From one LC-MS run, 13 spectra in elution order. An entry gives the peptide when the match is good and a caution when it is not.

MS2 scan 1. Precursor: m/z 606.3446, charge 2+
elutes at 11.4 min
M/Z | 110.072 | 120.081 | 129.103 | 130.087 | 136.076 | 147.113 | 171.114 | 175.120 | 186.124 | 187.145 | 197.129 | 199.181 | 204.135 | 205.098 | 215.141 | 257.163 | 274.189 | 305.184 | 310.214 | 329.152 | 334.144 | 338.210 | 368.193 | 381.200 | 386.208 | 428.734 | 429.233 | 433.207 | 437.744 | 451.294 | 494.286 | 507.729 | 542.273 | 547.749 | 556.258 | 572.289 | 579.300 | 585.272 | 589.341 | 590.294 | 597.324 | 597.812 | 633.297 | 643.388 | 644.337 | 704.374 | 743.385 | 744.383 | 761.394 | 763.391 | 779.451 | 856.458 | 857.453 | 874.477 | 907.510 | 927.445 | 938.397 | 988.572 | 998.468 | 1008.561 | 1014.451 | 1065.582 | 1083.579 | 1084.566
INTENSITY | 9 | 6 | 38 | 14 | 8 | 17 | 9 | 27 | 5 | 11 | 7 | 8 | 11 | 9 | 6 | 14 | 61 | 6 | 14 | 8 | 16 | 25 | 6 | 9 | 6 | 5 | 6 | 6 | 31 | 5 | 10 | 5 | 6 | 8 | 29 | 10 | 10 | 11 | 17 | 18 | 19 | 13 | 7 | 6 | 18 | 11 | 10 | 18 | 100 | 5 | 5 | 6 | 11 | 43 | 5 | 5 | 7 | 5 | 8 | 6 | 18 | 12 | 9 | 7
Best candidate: KAGGAVEPGGLAGK
Probability: 0.60
Could also be: something else - 0.40
Fragment annotation:
  129.103 y1-H2O
  597.324 prec-H2O^2
  147.113 y1
  130.087 y1-NH3
  257.163 b3
  1065.582 b13
  204.135 y2
  1083.579 y13
  1008.561 b12
  368.193 b5-NH3
  186.124 y2-H2O

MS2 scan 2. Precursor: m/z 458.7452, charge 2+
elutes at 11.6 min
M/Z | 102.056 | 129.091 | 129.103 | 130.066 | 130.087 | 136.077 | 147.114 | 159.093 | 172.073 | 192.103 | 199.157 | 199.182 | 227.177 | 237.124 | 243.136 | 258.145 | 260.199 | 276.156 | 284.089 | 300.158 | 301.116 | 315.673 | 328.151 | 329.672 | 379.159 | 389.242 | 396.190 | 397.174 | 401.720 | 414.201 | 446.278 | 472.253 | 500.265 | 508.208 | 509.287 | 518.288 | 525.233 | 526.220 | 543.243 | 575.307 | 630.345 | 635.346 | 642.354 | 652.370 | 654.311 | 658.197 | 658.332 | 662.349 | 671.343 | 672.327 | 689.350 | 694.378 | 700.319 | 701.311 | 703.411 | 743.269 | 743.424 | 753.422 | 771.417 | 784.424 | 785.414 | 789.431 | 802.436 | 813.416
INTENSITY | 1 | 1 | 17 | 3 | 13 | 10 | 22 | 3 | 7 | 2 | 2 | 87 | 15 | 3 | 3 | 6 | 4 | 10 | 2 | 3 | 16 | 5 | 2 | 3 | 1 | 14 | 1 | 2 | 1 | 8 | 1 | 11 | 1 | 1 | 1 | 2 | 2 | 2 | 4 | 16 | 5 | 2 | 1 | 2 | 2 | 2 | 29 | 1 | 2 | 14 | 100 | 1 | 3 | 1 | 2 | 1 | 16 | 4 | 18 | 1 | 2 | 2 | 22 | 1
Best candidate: unknown

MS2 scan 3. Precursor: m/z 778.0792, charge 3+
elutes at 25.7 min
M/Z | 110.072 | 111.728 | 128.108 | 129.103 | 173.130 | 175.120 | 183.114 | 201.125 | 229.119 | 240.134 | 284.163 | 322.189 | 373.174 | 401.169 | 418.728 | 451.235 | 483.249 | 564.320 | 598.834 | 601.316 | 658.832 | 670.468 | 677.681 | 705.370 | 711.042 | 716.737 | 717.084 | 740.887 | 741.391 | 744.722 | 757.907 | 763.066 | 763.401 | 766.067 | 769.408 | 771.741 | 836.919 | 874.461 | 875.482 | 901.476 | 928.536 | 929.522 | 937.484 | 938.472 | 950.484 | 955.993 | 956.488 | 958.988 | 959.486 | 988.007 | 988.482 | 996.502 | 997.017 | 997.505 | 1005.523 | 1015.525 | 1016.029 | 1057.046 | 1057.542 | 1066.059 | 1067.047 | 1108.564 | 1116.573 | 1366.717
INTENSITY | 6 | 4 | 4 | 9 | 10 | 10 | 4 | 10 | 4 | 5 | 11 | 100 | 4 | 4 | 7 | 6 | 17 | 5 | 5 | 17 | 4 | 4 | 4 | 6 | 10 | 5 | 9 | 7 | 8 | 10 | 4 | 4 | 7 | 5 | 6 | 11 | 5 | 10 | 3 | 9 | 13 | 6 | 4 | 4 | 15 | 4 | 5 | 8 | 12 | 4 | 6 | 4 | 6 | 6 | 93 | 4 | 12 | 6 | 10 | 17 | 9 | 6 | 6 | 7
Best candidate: VTTLDLNQLPRDESGRVDFR at M+1
Probability: 0.90
Monoisotopic mass: 2330.1979 Da
Order not fixed by the main ion series: L6-D12, S14-D18
Fragment annotation:
  322.189 y2
  1005.523 b18^2
  483.249 y8^2
  1066.059 y18^2
  950.484 y16-NH3^2
  959.486 y16^2 iso1
  1016.029 y17^2 iso1
  284.163 b3-H2O
  771.741 prec-H2O^3
  201.125 b2
  173.130 a2
  1057.542 y18-NH3^2
  711.042 y18^3
  175.120 y1
  744.722 y19^3
  901.476 y15^2
  958.988 y16^2
  418.728 y7^2
  1366.717 b12
  1116.573 y19^2
  997.017 b18-NH3^2
  1057.046 y18-H2O^2
  183.114 b2-H2O
  996.502 b18-H2O^2
  1015.525 y17^2
  658.832 y11-NH3^2
  229.119 internal LD

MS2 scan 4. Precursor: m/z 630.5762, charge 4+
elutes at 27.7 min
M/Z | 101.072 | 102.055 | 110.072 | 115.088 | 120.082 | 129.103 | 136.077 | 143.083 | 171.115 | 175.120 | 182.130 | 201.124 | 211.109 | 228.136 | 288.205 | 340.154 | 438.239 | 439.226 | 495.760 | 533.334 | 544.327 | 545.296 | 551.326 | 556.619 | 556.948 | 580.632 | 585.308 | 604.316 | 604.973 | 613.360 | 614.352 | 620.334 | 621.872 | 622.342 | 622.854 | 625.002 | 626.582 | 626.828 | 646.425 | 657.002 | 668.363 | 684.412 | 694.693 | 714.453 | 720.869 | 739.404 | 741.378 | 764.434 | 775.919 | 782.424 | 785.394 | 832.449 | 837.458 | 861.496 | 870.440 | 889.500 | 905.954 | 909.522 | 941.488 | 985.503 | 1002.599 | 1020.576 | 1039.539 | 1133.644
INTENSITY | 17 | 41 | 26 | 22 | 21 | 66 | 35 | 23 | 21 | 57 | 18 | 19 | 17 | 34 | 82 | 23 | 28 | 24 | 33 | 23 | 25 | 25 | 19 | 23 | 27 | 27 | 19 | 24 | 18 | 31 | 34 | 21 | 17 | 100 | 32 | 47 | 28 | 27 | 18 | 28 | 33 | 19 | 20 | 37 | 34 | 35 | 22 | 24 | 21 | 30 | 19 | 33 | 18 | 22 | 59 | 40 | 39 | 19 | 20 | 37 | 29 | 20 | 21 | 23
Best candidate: no reliable match

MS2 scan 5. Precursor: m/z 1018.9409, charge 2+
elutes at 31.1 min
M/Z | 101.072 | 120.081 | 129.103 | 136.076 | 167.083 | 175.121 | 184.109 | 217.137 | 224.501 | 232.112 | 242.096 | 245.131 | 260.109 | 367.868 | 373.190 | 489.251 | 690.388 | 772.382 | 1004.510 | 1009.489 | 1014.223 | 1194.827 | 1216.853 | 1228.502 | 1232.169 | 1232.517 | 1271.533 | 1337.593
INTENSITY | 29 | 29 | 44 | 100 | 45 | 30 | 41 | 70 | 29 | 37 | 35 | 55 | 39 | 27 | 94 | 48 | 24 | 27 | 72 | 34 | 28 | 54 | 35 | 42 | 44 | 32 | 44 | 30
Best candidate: unassigned

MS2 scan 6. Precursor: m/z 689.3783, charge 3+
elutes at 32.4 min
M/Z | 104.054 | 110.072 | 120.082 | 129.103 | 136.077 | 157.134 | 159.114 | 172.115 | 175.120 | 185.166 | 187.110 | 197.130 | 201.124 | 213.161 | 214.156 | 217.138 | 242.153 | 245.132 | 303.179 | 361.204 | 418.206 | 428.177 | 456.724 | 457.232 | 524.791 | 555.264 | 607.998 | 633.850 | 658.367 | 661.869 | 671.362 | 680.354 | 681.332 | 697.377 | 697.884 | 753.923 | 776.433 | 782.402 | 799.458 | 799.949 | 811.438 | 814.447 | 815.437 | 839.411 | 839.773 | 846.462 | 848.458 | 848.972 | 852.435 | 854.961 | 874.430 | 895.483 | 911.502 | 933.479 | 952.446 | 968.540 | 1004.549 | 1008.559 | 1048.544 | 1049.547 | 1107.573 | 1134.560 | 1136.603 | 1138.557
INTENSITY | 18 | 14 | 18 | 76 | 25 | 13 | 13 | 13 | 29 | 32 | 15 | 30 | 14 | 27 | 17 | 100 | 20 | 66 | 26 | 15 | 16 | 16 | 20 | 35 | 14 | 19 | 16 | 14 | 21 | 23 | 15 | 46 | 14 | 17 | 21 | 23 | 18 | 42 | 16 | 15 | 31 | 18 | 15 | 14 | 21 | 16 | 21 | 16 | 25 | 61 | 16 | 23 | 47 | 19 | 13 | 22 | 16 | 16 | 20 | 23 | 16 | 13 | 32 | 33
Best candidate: unknown

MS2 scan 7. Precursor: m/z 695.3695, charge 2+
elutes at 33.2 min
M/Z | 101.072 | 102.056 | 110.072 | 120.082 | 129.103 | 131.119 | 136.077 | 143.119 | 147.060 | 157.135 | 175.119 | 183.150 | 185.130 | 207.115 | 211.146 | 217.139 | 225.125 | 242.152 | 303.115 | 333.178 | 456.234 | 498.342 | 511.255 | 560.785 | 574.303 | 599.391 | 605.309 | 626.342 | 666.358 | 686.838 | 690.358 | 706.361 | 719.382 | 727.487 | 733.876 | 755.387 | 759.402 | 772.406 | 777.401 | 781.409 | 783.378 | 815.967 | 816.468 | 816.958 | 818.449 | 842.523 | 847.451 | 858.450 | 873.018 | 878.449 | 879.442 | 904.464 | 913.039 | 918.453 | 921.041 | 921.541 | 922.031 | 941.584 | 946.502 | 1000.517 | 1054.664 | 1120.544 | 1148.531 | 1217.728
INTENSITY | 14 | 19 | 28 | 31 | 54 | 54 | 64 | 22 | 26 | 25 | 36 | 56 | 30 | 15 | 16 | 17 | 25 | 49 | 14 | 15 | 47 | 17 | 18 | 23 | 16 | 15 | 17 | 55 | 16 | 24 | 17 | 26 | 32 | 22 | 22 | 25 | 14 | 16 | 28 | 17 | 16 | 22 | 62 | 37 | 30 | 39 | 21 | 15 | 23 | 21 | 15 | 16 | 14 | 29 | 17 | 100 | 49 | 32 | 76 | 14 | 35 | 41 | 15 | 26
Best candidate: TLRDWISHYAK
Probability: 0.45
Could also be: something else - 0.55
Fragment annotation:
  136.077 Imm-Y
  129.103 y1-H2O
  110.072 Imm-H
  605.309 y5
  904.464 y7
Another precursor seems to contribute: IQPIGQDLYLVDKTPLLR, charge 3, m/z 694.74; its peaks: y1 175.119, b2 242.152, y4 498.342, y5 599.391, y6 727.487, y8 941.584, y9 1054.664, y10 1217.728

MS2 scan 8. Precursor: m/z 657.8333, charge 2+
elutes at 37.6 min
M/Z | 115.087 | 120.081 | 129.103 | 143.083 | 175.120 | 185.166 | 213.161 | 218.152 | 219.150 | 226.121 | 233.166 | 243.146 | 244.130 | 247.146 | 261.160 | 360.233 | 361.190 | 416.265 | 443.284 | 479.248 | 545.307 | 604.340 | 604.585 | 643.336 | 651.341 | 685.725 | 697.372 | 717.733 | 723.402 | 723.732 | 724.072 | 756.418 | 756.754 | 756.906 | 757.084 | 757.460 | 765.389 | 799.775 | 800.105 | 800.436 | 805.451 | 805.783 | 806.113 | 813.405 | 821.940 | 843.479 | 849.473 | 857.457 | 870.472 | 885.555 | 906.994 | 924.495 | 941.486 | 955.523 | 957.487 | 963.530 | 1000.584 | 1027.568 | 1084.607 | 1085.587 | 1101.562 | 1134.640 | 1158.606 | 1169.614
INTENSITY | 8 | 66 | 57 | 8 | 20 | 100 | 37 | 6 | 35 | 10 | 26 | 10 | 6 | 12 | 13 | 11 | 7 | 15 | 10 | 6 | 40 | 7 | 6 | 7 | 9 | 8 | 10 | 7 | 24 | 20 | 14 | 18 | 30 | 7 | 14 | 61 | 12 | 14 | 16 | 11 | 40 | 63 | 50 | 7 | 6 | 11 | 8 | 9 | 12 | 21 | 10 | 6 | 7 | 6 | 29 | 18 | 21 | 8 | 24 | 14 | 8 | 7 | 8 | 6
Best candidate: none found
Some peaks fit a peptide that may have been co-isolated: VIFVNKLDRENANLDKVLEQLR, charge 4, m/z 657.38; its peaks: y1 175.120, b2 213.161, y3 416.265, y4 545.307, y6 757.460, y7 885.555, y8 1000.584

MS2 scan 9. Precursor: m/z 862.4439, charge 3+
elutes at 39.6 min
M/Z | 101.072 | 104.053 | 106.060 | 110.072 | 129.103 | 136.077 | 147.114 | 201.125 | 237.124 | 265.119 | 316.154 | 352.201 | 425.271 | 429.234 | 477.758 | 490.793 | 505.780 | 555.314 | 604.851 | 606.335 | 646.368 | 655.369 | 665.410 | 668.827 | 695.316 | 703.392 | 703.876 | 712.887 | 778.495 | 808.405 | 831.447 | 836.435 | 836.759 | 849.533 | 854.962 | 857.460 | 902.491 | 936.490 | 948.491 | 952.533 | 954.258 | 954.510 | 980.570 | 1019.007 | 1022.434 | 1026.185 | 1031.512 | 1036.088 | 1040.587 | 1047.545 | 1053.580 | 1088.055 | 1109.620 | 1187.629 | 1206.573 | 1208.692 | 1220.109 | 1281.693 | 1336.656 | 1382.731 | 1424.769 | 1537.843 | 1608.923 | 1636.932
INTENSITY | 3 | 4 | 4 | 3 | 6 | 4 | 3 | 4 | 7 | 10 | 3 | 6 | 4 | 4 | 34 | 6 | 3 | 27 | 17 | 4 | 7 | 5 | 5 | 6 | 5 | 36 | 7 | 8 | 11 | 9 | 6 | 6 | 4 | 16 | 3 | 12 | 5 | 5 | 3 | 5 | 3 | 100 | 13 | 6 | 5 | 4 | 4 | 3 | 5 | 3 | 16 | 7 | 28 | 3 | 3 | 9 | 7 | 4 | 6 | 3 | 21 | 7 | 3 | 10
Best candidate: not identified

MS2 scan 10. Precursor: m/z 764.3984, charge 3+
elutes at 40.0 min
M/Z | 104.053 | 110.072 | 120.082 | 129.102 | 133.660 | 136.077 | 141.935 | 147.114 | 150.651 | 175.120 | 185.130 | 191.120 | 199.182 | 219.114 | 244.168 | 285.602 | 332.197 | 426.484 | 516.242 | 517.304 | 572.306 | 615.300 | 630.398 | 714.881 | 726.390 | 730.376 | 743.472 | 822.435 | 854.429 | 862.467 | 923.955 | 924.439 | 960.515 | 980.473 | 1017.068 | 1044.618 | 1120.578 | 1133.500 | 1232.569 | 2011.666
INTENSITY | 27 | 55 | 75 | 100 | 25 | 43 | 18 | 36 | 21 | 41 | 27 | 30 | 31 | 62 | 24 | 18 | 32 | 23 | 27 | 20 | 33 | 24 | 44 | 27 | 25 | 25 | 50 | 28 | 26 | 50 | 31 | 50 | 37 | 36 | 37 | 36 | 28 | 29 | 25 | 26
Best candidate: not identified

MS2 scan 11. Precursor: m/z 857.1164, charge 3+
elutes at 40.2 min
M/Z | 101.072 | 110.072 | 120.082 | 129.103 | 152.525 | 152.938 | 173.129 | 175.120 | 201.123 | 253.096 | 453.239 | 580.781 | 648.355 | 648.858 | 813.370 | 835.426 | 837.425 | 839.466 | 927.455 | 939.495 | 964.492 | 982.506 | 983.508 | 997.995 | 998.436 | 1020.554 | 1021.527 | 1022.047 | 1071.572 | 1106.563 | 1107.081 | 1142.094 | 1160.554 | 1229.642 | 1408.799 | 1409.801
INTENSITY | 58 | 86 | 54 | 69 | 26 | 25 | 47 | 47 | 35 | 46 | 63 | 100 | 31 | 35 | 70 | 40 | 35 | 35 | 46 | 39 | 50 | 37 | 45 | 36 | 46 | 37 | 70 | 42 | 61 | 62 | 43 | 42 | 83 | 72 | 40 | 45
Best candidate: unknown

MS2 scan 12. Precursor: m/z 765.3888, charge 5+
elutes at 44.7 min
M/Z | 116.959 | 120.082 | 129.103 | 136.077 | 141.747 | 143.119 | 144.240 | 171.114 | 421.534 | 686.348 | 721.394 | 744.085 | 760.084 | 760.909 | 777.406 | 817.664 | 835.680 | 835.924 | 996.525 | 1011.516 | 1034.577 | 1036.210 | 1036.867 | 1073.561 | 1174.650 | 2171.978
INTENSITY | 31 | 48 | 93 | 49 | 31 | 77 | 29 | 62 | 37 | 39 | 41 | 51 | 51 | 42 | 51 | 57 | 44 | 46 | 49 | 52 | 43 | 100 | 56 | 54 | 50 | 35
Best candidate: not identified

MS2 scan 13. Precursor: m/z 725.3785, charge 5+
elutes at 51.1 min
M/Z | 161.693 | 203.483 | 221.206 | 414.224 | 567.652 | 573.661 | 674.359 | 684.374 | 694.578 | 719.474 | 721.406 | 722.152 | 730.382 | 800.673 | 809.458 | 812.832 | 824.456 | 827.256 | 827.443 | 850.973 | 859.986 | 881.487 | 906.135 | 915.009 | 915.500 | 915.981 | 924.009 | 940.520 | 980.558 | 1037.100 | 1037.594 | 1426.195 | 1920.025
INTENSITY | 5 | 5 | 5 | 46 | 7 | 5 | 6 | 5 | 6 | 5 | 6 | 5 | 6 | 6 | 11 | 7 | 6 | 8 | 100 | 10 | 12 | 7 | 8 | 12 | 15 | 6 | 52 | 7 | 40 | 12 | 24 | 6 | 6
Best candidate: unassigned

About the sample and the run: The sample comes from Acididesulfobacillus acetoxydans. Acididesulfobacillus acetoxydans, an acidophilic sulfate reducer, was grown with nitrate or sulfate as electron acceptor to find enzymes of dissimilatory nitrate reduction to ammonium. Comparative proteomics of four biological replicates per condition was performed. Sample conditions: strain: DSM 29876; material: cells; medium: anoxic basal medium with glycerol and yeast extract; time: mid-exponential phase; treatment: nitrate as electron acceptor (20 mM nitrate). Peptides were produced with trypsin as the protease. MS/MS on Orbitrap Exploris 480, fragmentation by HCD.